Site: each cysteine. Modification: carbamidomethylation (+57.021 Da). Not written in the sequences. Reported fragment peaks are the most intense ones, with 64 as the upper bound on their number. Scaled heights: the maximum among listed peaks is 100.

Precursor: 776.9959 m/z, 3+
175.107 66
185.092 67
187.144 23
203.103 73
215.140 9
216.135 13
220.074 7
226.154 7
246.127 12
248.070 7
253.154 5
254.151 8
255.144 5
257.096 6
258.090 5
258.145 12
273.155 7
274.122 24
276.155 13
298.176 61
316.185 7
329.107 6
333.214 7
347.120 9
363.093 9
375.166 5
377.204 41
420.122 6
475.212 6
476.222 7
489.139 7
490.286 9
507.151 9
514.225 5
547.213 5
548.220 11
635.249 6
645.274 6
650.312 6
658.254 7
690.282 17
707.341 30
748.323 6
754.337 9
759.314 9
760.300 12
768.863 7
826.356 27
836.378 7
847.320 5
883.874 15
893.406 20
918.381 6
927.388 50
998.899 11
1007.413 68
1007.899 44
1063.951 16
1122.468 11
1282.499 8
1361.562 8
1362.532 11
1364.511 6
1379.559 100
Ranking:
- TTLCSDGSKPCDNGEGCITEK, probability 99%
Molecular formula: C90H149N27O39S3 | Calculated mass: 2327.9668 Da | Precursor error: -0.4 ppm | Intensity explained: 82% | Bonds covered: 16 of 20 | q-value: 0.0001 | Observed mass: 2327.966 Da | Stretches of unproven order: G7-S8, D12-N13, E20-K21
Ion assignments: {"y12": 1379.559, "b2": 203.103, "y18++": 1007.413, "b2-H2O": 185.092, "a2": 175.107, "b3-H2O": 298.176, "y17++": 927.388, "y3": 377.204, "y6": 707.341, "y15++": 826.356, "internal LC": 274.122, "internal TL-CO": 187.144, "y8": 893.406, "y12++": 690.282, "y19++": 1063.951, "y16++": 883.874, "internal SK": 216.135, "y2": 276.155, "y2-H2O": 258.145, "internal LC-CO": 246.127, "y18-NH3++": 998.899, "y12-NH3": 1362.532, "y10": 1122.468, "y4": 490.286, "y13++": 754.337, "internal TL": 215.140, "internal SDGS": 347.120, "y12-H2O": 1361.562, "y11": 1282.499, "internal KP": 226.154, "internal CS": 248.070, "y7": 836.378, "internal GSK": 273.155, "b4": 476.222, "internal CS-CO": 220.074, "b3": 316.185, "y17-H2O++": 918.381, "y5": 650.312, "internal GSK-H2O": 255.144, "internal PC": 258.090}

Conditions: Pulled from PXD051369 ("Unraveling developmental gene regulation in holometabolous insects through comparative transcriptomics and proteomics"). The origin of the sample is Bombyx mori. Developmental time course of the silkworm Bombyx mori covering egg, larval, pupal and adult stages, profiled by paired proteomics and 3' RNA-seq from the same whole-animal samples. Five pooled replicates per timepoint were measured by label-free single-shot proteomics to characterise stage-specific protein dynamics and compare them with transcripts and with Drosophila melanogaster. Cleavage enzyme: trypsin. The measurements used Orbitrap Exploris 480 as the mass spectrometer and HCD for fragmentation.